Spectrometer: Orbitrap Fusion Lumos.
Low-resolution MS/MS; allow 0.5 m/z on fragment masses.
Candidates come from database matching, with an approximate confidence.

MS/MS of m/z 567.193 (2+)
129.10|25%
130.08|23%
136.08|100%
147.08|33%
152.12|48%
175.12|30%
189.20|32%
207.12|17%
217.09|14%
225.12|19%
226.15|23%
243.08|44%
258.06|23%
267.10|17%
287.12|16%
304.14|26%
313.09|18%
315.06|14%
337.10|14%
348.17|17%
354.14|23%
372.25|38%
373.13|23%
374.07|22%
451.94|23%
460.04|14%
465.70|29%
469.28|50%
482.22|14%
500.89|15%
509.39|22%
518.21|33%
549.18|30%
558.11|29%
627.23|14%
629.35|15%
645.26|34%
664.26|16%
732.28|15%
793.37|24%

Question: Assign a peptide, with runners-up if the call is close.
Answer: S[+79.9663]FSSSADEHS 0.98

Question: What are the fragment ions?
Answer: 243.08 [y2]; 372.25 [y3]; 645.26 [y6]; 732.28 [y7]; 315.06 [b2]; 225.12 [y2-H2O]; 354.14 [y3-H2O]; 627.23 [y6-H2O]; 217.09 [b2-H3PO4]; 304.14 [b3-H3PO4]; 549.18 [b6-H3PO4]; 664.26 [b7-H3PO4]; 793.37 [b8-H3PO4]; 465.70 [b9-H3PO4++]; 287.12 [a2]; 518.21 [p-H3PO4++]